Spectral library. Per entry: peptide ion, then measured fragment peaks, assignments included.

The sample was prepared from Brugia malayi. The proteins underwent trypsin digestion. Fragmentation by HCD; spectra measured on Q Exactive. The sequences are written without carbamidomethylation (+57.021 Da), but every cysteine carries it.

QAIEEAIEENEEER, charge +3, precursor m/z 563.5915
101.071|12.4 = a1
102.055|100.0 = immonium E
110.071|28.0
112.087|12.9 = immonium R-NH3
115.087|15.3
116.071|26.5
120.081|40.5
129.066|14.5
129.102|29.6
130.050|15.2
130.086|17.0
133.043|15.2
136.076|48.2
141.102|11.8
147.113|18.3
154.097|19.0
155.081|26.1
157.133|21.4 = internal-AI-CO
158.092|29.3 = y1-NH3
159.091|9.9
161.092|16.0
167.081|8.8
169.097|9.0
172.108|13.4 = a2
173.128|14.4
175.119|89.2 = y1
181.060|9.6
182.092|42.4 = b2-H2O
183.076|13.5 = b2-NH3
183.149|15.0
185.128|13.9 = internal-AI
185.164|8.3
189.087|12.7
195.076|20.3
199.071|9.9
200.103|31.5 = b2
201.087|14.2 = internal-EA
201.123|8.5
213.087|15.7
215.139|19.2 = internal-IE-CO
217.137|8.0
226.082|18.8 = internal-EN-H2O
226.118|9.0
230.113|8.4
231.097|17.8 = internal-EE-CO
241.081|52.5 = internal-EE-H2O
243.133|31.5 = internal-IE
244.092|15.1 = internal-EN
259.092|45.9 = internal-EE
268.165|16.1
269.124|12.8
275.080|11.5
284.160|8.4
286.151|10.1 = y2-H2O
295.176|15.6 = b3-H2O
296.160|22.7 = b3-NH3
304.161|52.3 = y2
311.135|12.3
312.118|18.8 = internal-EEA-H2O
313.186|29.3 = b3
329.145|11.3
330.129|22.6 = internal-EEA
338.097|10.3
338.181|9.0
355.124|14.7 = internal-EEN-H2O
372.174|9.3 = internal-IEE
373.134|9.3 = internal-EEN
415.194|8.0 = y3-H2O
424.218|15.5 = b4-H2O
425.201|11.3 = b4-NH3
433.203|36.1 = y3
440.175|7.9
442.230|8.0 = b4
443.212|13.4 = internal-AIEE
451.265|13.1
511.214|8.5
514.251|10.4
519.244|11.8
519.496|10.7
529.224|8.9
544.235|12.6 = y4-H2O
553.261|21.7 = b5-H2O
571.271|15.2 = b5
624.298|28.3 = b6-H2O
642.308|58.0 = b6
659.260|14.2 = y5-NH3
664.376|15.5
676.288|56.5 = y5
737.377|10.2 = b7-H2O
755.391|12.1 = b7
787.321|13.2 = y6-H2O
788.307|13.3 = y6-NH3
805.330|51.5 = y6
824.407|30.0
898.352|10.1
899.341|8.3
916.363|22.0 = y7-H2O
917.350|23.6 = y7-NH3
934.373|59.5 = y7
937.488|8.5
Assignment confidence: confident

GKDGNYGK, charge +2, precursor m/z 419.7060
101.107|6.6 = immonium K
102.055|7.6
110.060|2.6
110.071|10.3
111.092|3.7
112.076|3.3
112.087|12.2
113.071|7.1
115.087|10.1
116.071|19.6
119.049|3.3
120.081|10.7
123.091|4.8
127.086|7.0
128.081|4.2
129.066|3.6
129.102|87.3 = y1-H2O
130.086|16.7 = y1-NH3
130.097|6.5
131.081|2.5
136.075|67.8 = immonium Y
139.086|3.2
141.065|3.0
141.102|7.9
147.112|11.6 = y1
149.023|25.6
154.061|6.9
155.045|3.3
155.081|4.9
157.108|2.7
158.092|22.3
159.076|3.9
167.092|3.7
168.113|4.4 = b2-H2O
169.097|8.4 = b2-NH3
172.071|8.4
173.055|3.4
173.092|9.7
173.128|2.9
175.119|77.3
177.123|3.2
181.096|3.7
186.087|2.4
186.123|6.9 = b2
187.107|3.9 = y2-NH3
198.123|3.2
199.107|4.4
201.087|12.4
201.123|2.4
204.134|3.9 = y2
205.096|2.5
207.112|14.2
209.091|4.5
212.138|3.4
224.102|3.1
226.118|9.5
227.102|4.7
229.129|4.0
233.091|2.7
235.107|8.1
241.128|2.7
244.128|3.5
246.111|3.5
251.102|13.6
251.113|3.2
252.097|5.1
255.144|5.2
260.196|3.1
262.139|3.2
268.139|3.5
269.123|16.2
279.097|4.2
283.139|5.8 = b3-H2O
284.123|7.2 = b3-NH3
286.150|4.2
287.135|10.2
290.112|3.9
301.150|18.8 = b3
304.160|6.2
308.123|4.5
318.107|3.3
336.117|9.8
340.161|7.0 = b4-H2O
358.171|12.1 = b4
375.198|16.9
407.156|3.0
410.701|4.6 = prec-H2O^2
411.192|33.7 = prec-NH3^2
521.234|4.7 = y5-NH3
538.219|2.4
538.261|100.0 = y5
607.284|3.3 = a6
635.271|2.4 = b6
636.261|4.6 = y6-NH3
652.303|4.9
653.287|18.7 = y6
692.298|3.4 = b7
709.323|14.9
710.309|92.2
720.290|3.7
Assignment confidence: fairly confident

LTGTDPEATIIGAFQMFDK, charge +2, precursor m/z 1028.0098
101.071|13.9 = immonium Q
102.055|10.1 = immonium E
103.054|5.8
104.053|8.6 = immonium M
110.071|14.7
120.081|100.0 = immonium F
125.107|6.3
129.066|5.7 = internal-GA
129.102|23.6 = y1-H2O
130.086|23.0 = y1-NH3
131.081|8.8 = internal-TG-CO
136.075|9.6
141.066|19.6 = internal-TG-H2O
142.122|30.0
143.118|5.7 = internal-IG-CO
147.113|22.8 = y1
152.107|15.1
159.076|22.3 = internal-TG
165.102|11.1
167.081|8.4
167.092|7.2
169.133|9.5
171.112|14.5 = internal-IG
183.076|6.6
183.113|10.4
184.108|7.1
185.092|8.1 = internal-DP-CO
187.144|52.1 = a2
191.117|6.7
197.128|26.6 = b2-H2O
199.071|9.2 = internal-TD-H2O
199.107|43.0 = internal-PE-CO
213.087|12.1 = internal-DP
215.139|41.7 = b2
217.081|7.6 = internal-TD
224.103|5.7
226.118|10.2
227.102|90.8 = internal-PE
231.112|6.6
242.113|14.6 = internal-TGT-H2O
242.149|12.9 = internal-IGA
244.129|11.7 = y2-H2O
245.114|7.1 = y2-NH3
251.121|6.5
254.149|19.7 = b3-H2O
256.092|21.5 = internal-GTD-H2O
260.107|7.0 = internal-QM
260.123|9.1 = internal-TGT
262.139|31.4 = y2
263.102|6.4 = internal-FD
268.165|9.8
274.103|7.7 = internal-GTD
276.134|50.0 = internal-FQ
284.123|9.6
284.197|5.8 = internal-IIG
298.139|60.9 = internal-PEA
325.186|7.2
342.129|9.8 = internal-DPE
347.171|5.4 = internal-AFQ
357.139|16.0
361.223|5.8
373.208|7.6 = b4
375.150|22.7 = internal-TGTD
381.176|36.8
399.186|16.4 = internal-PEAT
404.192|6.2 = internal-GAFQ
407.172|8.3 = internal-FQM
409.207|27.3 = y3
452.212|6.7
470.224|14.8 = b5-H2O
484.275|9.5
488.234|41.7 = b5
494.260|16.5
496.203|8.4
512.271|9.4 = internal-PEATI
540.247|22.9 = y4
651.279|11.5 = y5-NH3
668.305|14.8 = y5
714.328|5.8 = b7
767.354|6.4 = b8-H2O
784.393|12.4 = y14^2
784.894|13.4 = y14^2 iso1
785.362|8.7 = b8
815.374|16.2 = y6
868.400|7.0 = b9-H2O
886.412|19.7 = b9
943.432|50.0 = y8
981.486|6.1 = b10-H2O
999.496|7.7 = b10
1019.003|9.8 = prec-H2O^2
1019.504|14.0 = prec-H2O^2 iso1
1056.516|39.2 = y9
1112.582|6.3 = b11
1169.604|18.7 = b12
1270.650|17.7 = y11
1341.686|8.8 = y12
1342.684|9.5 = y12 iso1
1567.781|30.9 = y14
1568.782|34.5 = y14 iso1
1682.804|5.5 = y15
Assignment confidence: confident

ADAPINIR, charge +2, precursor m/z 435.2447
100.076|4.9
110.071|8.0
115.087|13.0
116.071|6.2
119.049|5.3
120.081|12.0
124.076|9.5
127.086|8.5
128.070|7.0
129.102|54.3
130.086|34.4
132.077|5.5
134.060|7.0
136.075|26.8
141.066|31.8
141.102|14.6
142.086|9.8
143.118|14.2
147.112|37.8
152.070|9.6
154.086|6.1
158.092|5.3 = y1-NH3
159.076|24.5 = a2
162.054|11.2
167.081|5.6
167.117|6.1
169.097|81.9
169.133|100.0
173.092|5.4
175.118|31.4 = y1
179.048|7.4
183.112|8.8
183.149|25.6
185.092|20.0
185.164|60.6
186.123|7.4
187.071|34.3 = b2
187.107|63.4
196.060|5.5
197.128|51.1
199.107|27.2
200.139|14.6
204.134|16.2
211.144|10.8
212.102|6.8
213.087|13.9
213.159|10.1
214.118|14.1
215.102|36.0
215.138|5.0
227.102|23.1
228.133|11.6
238.118|5.2
250.118|12.0
258.108|5.7 = b3
266.113|7.0
266.149|5.6
276.097|5.0
278.113|4.9
283.139|8.2
288.202|6.4 = y2
294.107|5.0
294.156|6.1
301.150|6.9
306.694|41.2 = y5^2
308.159|8.7
309.155|9.6
310.175|16.1
310.673|13.7
311.170|46.3
312.154|9.9
318.176|13.4
318.670|6.5
325.186|9.0
326.170|7.6
328.196|5.8
329.181|42.5
342.213|5.4 = y6^2
379.197|5.8
385.218|8.6 = y3-NH3
396.223|5.2
402.244|25.7 = y3
407.191|5.7
414.233|4.9
424.218|15.2
431.260|13.9
440.212|4.9
474.233|5.1
492.243|8.1
507.267|7.5
515.329|38.1 = y4
523.286|5.0
560.302|8.2
612.381|66.8 = y5
618.323|19.2
620.336|15.1
636.332|6.0
654.342|4.9
657.355|42.9
683.419|18.1 = y6
Assignment confidence: confident